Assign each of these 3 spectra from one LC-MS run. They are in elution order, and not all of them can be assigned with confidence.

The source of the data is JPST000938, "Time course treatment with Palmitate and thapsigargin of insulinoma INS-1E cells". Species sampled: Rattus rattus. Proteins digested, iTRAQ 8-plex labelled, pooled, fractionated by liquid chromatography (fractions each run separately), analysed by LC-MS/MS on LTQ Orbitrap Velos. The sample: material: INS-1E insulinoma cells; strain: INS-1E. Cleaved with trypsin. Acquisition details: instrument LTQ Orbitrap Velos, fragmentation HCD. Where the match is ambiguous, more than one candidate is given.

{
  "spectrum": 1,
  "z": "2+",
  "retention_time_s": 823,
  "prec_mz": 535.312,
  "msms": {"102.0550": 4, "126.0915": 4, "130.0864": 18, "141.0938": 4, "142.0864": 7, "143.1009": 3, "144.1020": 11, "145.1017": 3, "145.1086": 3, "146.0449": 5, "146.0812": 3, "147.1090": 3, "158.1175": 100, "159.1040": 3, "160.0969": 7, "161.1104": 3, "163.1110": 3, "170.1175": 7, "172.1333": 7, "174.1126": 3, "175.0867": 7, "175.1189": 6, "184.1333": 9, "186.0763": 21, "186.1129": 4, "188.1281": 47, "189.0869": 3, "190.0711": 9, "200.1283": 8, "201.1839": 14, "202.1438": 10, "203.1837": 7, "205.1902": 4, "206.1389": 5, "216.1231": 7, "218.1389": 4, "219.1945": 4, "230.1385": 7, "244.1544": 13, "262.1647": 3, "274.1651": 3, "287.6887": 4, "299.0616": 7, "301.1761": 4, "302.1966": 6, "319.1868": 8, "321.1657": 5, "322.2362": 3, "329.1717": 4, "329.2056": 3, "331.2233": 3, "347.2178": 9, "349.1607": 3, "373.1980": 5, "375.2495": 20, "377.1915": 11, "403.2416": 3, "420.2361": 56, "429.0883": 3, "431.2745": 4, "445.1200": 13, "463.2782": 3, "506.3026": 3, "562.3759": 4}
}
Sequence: (ac)-AVYSVGK(itraq8)
Chance of being right: 60%
Other candidates: something else 40%
Annotated peaks: 420.2361 y5-H2O(2+)

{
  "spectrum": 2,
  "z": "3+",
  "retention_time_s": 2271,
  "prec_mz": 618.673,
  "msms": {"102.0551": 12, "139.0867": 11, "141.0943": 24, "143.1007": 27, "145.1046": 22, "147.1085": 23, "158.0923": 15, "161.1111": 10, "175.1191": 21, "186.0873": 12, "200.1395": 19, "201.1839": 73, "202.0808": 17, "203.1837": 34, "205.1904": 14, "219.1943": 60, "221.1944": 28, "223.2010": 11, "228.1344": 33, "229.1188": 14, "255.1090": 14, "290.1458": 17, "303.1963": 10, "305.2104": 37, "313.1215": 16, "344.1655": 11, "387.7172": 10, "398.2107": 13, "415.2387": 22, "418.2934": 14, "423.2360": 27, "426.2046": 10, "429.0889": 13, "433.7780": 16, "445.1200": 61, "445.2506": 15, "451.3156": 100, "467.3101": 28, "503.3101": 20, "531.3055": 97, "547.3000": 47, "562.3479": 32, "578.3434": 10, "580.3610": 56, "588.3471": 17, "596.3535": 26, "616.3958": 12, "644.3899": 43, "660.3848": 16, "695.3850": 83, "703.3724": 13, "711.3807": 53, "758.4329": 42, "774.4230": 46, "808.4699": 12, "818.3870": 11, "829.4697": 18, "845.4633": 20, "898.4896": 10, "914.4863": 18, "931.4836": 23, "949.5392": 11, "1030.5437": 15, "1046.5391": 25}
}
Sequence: no reliable match

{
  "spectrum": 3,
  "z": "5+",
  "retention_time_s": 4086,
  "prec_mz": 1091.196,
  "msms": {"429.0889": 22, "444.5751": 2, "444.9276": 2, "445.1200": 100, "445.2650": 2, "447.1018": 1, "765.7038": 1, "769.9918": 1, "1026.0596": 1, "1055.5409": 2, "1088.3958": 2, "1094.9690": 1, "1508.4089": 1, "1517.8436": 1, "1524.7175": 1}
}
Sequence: no confident match